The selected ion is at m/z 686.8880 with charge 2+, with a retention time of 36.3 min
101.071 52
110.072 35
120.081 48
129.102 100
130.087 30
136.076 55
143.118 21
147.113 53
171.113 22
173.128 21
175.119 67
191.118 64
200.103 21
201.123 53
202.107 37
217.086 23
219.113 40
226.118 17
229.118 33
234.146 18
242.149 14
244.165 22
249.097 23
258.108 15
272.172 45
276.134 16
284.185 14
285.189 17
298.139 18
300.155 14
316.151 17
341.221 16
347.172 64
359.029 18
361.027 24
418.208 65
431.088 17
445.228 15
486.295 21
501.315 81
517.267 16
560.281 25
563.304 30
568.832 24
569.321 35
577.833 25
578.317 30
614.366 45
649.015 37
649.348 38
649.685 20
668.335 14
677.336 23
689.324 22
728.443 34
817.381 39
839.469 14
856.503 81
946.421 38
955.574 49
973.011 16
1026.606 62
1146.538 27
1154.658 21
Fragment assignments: 129.102 y1-18; 501.315 y4; 856.503 y7; 418.208 b4; 191.118 a2; 347.172 b3; 1026.606 y9; 147.113 y1; 101.071 Imm-Q; 955.574 y8; 120.081 Imm-F; 219.113 b2; 569.321 y10-17^2; 728.443 y6; 130.087 y1-17; 577.833 y10^2; 568.832 y10-18^2; 1154.658 y10; 839.469 y7-17
Ranked matches: {"AFQAVQNLPTRK": "99%"}
Chemical formula: C61H101N19O17; Calculated monoisotopic mass: 1371.7623 Da; Precursor error: -0.6 ppm; Backbone bonds with an ion: 7 of 11; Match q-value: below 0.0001; Precursor neutral mass: 1371.761 Da; Stretches of unproven order: A1-F2, N7-L8, P9-R11
Looks chimeric with: VESLEQEAANER (2+, m/z 687.83): 175.119 y1; 229.118 b2; 316.151 b3; 560.281 y5; 689.324 y6; 817.381 y7; 946.421 y8; 1146.538 y10

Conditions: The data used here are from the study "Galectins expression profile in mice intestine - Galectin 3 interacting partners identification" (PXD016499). The sample derives from Mus musculus. Recorded for this sample: strain: C57BL/6; material: jejunum enterocytes. The sample was digested using trypsin. Acquired with HCD fragmentation.